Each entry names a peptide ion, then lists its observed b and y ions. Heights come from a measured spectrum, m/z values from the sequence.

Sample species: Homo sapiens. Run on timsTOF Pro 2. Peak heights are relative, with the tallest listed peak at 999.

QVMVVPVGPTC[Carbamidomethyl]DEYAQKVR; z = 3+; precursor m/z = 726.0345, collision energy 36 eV
228.134 218 b2
274.187 29 y2
359.175 449 b3
402.282 114 y3
447.246 355 y7^2+
458.243 192 b4
530.341 104 y4
557.312 179 b5
601.378 163 y5
635.298 335 y10^2+
654.364 250 b6
683.825 192 y11^2+
712.335 218 y12^2+
761.870 345 y13^2+
764.441 250 y6
810.396 999 y14^2+
859.930 166 y15^2+
893.484 257 y7
909.464 94 y16^2+
974.985 228 y17^2+
1008.511 218 y8
1168.542 176 y9
1269.589 182 y10
1366.642 221 y11
1412.655 205 b13
1423.663 150 y12
1619.785 169 y14

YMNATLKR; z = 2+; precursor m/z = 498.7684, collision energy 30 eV
303.214 999 y2
409.154 683 b3
480.191 581 b4
588.383 479 y5
702.426 897 y6
833.466 795 y7

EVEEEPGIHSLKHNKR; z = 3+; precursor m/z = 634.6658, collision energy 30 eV
554.316 298 y4
616.246 432 b5
643.876 666 y11^2+
772.918 786 y13^2+
837.440 999 y14^2+
1415.787 390 y12

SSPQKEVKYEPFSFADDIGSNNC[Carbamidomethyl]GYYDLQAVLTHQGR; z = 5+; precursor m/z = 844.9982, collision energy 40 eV
497.258 708 y4
561.823 697 y10^2+
598.306 572 y5
657.320 572 b6
711.390 780 y6
754.375 479 b13^2+
756.389 999 b7
782.399 520 y13^2+
810.458 219 y7
810.910 728 y14^2+
827.909 500 b14^2+
884.484 479 b8
890.925 614 y15^2+
947.947 739 y16^2+
978.455 687 b17^2+
1004.968 780 y17^2+
1009.554 333 y9
1034.997 385 b18^2+
1047.547 697 b9
1063.507 562 b19^2+
1164.045 666 b21^2+

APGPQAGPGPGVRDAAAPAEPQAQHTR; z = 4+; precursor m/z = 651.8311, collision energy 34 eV
413.226 216 y3
419.220 708 y7^2+
483.741 679 y8^2+
541.284 291 y4
612.321 350 y5
664.839 679 b15^2+
700.357 186 b16^2+
735.876 418 b17^2+
819.921 999 b19^2+
837.433 358 y7
884.442 574 b20^2+
966.475 567 y8
996.998 179 b22^2+
1037.512 350 y9
1470.745 246 b17

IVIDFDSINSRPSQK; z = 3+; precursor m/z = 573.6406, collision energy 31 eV
459.256 475 y4
508.778 999 y9^2+
566.291 578 y10^2+
615.357 253 y5
639.826 728 y11^2+
697.339 590 y12^2+
702.389 259 y6
703.366 692 b6
753.881 590 y13^2+
803.415 445 y14^2+
816.432 156 y7
1016.548 271 y9
1017.525 523 b9
1131.575 548 y10
1278.644 301 y11
1393.671 144 y12